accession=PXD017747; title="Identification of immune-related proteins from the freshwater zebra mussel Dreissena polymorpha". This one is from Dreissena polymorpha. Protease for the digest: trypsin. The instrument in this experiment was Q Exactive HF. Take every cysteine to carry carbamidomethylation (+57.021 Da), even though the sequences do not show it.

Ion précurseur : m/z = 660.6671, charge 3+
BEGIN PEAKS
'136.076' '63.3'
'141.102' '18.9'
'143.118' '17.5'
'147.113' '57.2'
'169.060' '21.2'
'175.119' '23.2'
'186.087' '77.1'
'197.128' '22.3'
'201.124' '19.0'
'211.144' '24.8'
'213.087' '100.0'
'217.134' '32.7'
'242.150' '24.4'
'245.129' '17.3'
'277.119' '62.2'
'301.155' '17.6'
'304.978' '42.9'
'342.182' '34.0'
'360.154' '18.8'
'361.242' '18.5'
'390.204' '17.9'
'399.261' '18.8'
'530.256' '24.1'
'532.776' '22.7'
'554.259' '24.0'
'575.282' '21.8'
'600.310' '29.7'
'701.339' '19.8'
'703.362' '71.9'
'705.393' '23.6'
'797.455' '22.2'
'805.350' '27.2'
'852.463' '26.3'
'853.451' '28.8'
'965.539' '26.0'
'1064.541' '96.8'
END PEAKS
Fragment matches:
147.113,y1
169.060,b2-NH3
186.087,b2
342.182,int(PPF)
360.154,int(FPD)
361.242,y3
390.204,int(FEI)
532.776,y9 2+
554.259,int(PPFPD)
575.282,b5
703.362,y12 2+
705.393,y6
852.463,y7
1064.541,y9
Candidate sequences:
  GQFEIPPFPDFGTWTIK | 45%
  GQFELPPFPDFGTWTIK | 45%